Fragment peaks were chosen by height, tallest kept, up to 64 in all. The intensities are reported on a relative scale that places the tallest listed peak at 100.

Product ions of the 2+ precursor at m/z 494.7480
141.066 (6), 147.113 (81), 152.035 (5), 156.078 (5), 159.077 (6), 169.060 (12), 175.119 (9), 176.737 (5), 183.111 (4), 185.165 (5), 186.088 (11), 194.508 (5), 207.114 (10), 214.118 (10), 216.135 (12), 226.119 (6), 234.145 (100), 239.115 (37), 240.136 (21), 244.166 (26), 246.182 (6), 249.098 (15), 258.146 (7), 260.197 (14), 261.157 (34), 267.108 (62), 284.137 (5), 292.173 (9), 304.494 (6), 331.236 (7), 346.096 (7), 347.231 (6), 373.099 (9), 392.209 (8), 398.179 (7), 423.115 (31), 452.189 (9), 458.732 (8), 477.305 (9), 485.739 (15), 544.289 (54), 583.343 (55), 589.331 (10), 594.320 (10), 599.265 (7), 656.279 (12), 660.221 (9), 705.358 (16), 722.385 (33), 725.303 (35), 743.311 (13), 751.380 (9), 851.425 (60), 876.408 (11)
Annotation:
147.113 → y1
267.108 → b2
851.425 → y8
239.115 → a2
725.303 → b7-18
722.385 → y7
705.358 → y7-17
485.739 → p-18(2+)
249.098 → b2-18
743.311 → b7
656.279 → b6
186.088 → internal QG
594.320 → y6
452.189 → b4
246.182 → y2
Suggested sequence: HEQGFGSVK
Estimated confidence: confident
Other possibilities: none
Molecular formula: C43H65N13O14
Theoretical neutral mass: 987.4774 Da
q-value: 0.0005
Observed mass: 987.481 Da
Order not fixed by the main ion series: F5-G6

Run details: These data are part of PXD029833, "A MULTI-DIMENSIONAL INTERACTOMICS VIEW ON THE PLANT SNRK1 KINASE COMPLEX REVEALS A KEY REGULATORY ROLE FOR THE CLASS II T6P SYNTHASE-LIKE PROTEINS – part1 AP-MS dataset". The sample was taken from Arabidopsis thaliana. Proteins were subjected to digestion with trypsin.